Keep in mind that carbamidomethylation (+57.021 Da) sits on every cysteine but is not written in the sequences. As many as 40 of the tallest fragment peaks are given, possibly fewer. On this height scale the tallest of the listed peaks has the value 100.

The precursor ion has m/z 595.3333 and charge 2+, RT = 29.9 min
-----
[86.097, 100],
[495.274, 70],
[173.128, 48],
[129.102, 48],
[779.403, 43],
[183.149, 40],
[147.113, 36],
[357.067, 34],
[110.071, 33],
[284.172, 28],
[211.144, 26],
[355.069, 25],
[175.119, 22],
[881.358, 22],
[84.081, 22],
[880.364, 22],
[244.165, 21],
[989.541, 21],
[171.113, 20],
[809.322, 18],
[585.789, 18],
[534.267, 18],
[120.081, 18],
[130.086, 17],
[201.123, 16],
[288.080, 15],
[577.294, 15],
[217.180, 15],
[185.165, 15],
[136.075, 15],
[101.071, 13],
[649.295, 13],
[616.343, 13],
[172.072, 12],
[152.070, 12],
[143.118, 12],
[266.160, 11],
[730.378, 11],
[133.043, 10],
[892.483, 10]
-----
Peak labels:
86.097: Imm-L/I
495.274: y8^2
173.128: a2
129.102: y1-H2O
779.403: y6
147.113: y1
84.081: Imm-K-NH3
989.541: y8
130.086: y1-NH3
201.123: b2
136.075: Imm-Y
616.343: y5
892.483: y7
Match: TVPLYESPRK (confidence 0.99)
Formula: C54H88N14O16; Precursor error: +1.5 ppm; Backbone bonds with an ion: 5 of 9; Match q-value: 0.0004; Neutral mass: 1188.652 Da; Order not fixed by the main ion series: T1-V2, E6-R9

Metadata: The sample derives from Mus musculus. Experimental condition: strain: C57BL/6; material: jejunum enterocytes. The protein sample was treated with trypsin for digestion. Ions fragmented via HCD.